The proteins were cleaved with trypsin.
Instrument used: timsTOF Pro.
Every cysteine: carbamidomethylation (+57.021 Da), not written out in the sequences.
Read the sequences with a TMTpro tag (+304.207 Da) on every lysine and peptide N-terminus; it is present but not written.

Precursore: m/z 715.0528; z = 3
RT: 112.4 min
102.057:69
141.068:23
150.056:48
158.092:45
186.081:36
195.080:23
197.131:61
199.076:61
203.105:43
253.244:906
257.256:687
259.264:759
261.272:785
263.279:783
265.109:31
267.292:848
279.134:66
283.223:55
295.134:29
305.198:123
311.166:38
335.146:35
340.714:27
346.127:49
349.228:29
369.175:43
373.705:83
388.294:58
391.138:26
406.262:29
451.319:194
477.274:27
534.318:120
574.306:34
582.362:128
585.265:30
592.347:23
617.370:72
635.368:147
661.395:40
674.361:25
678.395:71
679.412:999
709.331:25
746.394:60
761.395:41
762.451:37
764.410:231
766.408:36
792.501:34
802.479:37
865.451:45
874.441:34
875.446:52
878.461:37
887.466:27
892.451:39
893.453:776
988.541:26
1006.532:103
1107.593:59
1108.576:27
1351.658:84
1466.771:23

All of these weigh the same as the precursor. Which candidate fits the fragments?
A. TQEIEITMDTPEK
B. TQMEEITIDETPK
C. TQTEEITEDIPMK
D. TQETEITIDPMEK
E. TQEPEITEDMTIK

Select C (TQTEEITEDIPMK). Matched b and y ions by option: 3 for A, 3 for B, 12 for C, 7 for D and 3 for E.

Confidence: near certain
Interpreted peaks:
346.13 internal TED
406.26 b1+
451.32 y1+
534.32 b2+
582.36 y2+
635.37 b3+
679.41 y3+
746.39 b4-H2O+
764.41 b4+
792.50 y4+
875.45 b5-H2O+
893.45 b5+
988.54 b6-H2O+
1006.53 b6+
1107.59 b7+
1351.66 b9+